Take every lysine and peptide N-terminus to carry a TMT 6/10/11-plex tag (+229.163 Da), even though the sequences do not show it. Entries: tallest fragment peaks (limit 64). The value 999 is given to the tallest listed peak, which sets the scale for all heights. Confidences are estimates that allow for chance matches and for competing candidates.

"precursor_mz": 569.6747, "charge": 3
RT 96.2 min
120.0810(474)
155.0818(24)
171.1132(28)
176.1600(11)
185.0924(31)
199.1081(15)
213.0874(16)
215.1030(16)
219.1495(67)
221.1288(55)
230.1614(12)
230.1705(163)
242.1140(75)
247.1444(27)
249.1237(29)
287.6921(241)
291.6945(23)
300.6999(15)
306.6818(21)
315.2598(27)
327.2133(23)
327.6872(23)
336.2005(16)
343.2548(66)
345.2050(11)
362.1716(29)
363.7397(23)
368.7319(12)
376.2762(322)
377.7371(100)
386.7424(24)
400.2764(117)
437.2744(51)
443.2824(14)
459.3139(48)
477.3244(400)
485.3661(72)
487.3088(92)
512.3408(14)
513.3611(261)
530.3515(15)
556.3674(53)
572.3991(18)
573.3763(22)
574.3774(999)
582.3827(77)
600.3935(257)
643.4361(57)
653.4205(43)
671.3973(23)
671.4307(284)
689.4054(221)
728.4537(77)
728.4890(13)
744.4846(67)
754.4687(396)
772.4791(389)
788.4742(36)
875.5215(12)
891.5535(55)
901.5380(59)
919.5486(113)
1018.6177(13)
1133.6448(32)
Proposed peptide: LGISATFVDPTK - confident, 99%
Calculated mass: 1706.0020 Da
Precursor mass error: +0.1 ppm
Protein: cystathionine gamma-lyase (Cth, O97121)
Residues whose order the peaks leave open: none
Annotated peaks: 120.0810 (imm. F); 171.1132 (internal-GI); 185.0924 (internal-DP-CO); 199.1081 (internal-PT); 213.0874 (internal-DP); 215.1030 (internal-VD); 219.1495 (internal-FV-CO); 221.1288 (internal-TF-CO); 230.1614 (y2-H2O^2); 230.1705 (cleaved tag); 247.1444 (internal-FV); 249.1237 (internal-TF); 287.6921 (y3^2); 315.2598 (a1); 336.2005 (y4-H2O^2); 343.2548 (b1); 345.2050 (y4^2); 362.1716 (internal-FVD); 376.2762 (y1); 400.2764 (b2); 459.3139 (y2-H2O); 477.3244 (y2); 485.3661 (a3); 513.3611 (b3); 556.3674 (y3-H2O); 572.3991 (a4); 574.3774 (y3); 582.3827 (b4-H2O); 600.3935 (b4); 643.4361 (a5); 653.4205 (b5-H2O); 671.3973 (y4-H2O); 671.4307 (b5); 689.4054 (y4); 744.4846 (a6); 754.4687 (b6-H2O); 772.4791 (b6); 788.4742 (y5); 891.5535 (a7); 901.5380 (b7-H2O); 919.5486 (b7); 1018.6177 (b8); 1133.6448 (b9)

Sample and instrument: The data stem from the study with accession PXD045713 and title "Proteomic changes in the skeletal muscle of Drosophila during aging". The sample was obtained from Drosophila melanogaster. Thoraces (50 per sample) homogenised in 8 M urea, LysC/trypsin digestion, TMT 10-plex labelling, pooled, basic pH reverse-phase fractionation, acidic pH C18 nanoLC-MS/MS on Orbitrap Fusion, data-dependent HCD. Experimental condition: run type: fraction series; strain: w1118; material: thorax (skeletal muscle), male; mixed conditions: age 1 week and 8 weeks; fraction: 8. Proteins were digested with trypsin. Acquired on Orbitrap Fusion with HCD.